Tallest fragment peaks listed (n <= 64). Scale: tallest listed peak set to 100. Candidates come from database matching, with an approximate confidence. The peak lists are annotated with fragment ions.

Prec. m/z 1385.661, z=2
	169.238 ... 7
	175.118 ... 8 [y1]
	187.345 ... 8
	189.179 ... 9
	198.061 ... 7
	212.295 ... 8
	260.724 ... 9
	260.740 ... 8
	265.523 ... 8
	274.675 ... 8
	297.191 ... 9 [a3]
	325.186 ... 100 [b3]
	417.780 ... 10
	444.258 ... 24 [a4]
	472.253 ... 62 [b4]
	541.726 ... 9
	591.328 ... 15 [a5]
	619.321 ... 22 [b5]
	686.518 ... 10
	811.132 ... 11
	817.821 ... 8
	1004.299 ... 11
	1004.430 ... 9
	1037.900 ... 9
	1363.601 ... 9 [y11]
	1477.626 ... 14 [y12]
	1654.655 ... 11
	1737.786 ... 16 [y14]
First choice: [+26.0157]-IGQFFFPAVFINDTEENIQETER (40%)
Precursor neutral mass: 2769.307 Da

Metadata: The sample derives from Flavobacterium johnsoniae UW101. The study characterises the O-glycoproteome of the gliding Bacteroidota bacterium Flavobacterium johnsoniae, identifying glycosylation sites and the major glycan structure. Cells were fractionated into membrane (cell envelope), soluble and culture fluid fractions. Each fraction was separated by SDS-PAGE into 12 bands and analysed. The sample: strain: UW101; material: soluble fraction; extract: SDS-PAGE gel bands, trypsin digest. Digested with trypsin. The peptides were measured on Orbitrap Fusion Lumos.